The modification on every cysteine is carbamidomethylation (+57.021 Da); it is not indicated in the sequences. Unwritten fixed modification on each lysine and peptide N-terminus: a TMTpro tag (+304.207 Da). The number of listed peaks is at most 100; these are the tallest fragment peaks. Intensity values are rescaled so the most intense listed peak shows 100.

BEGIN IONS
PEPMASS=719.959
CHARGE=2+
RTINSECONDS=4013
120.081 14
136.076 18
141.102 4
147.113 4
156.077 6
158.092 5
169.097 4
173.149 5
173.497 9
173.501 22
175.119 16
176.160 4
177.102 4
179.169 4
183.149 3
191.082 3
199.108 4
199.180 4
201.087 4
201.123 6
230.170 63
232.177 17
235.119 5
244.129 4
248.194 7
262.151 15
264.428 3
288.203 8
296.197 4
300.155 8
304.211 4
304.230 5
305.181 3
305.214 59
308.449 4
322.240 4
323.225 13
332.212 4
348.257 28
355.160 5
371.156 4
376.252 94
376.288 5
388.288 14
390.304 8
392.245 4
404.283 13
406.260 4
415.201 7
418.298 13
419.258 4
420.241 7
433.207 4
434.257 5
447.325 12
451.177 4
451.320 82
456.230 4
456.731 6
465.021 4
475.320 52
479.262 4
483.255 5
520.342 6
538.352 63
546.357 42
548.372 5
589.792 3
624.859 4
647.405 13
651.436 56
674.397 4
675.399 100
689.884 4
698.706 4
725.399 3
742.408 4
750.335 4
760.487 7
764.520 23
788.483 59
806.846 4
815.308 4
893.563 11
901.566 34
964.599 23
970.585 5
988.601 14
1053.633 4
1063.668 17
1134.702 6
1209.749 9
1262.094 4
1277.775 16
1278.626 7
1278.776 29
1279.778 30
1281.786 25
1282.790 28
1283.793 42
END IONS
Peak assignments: 451.32: y1 +K; 538.35: y2 +S; 651.44: y3 +L; 764.52: y4 +I; 893.56: y5 +E; 964.60: y6 +A; 1063.67: y7 +V; 376.25: b1 +A; 475.32: b2 +V; 546.36: b3 +A; 675.40: b4 +E; 788.48: b5 +I; 901.57: b6 +L; 988.60: b7 +S; 520.34: y2-H2O; 970.59: b7-H2O; 348.26: a1; 447.33: a2; 647.41: a4; 760.49: a5; 201.09: internal AE; 201.12: internal LS; 300.16: internal VAE; 305.21: tag ion
What it could be:
  AVAEILSK: 99%
Calculated monoisotopic mass: 1437.9052 Da
Intensity explained: 55%
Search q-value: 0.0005
Source protein: Endophilin-A3 (Sh3gl3, O35180)
Stretches of unproven order: none

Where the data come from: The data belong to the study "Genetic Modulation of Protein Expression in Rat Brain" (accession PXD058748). Material from Rattus norvegicus was analysed. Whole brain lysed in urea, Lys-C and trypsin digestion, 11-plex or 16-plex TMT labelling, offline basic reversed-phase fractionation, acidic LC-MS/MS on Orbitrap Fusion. Sample conditions: material: whole brain. The protease used was trypsin. Instrument: Orbitrap Fusion; fragmentation: HCD.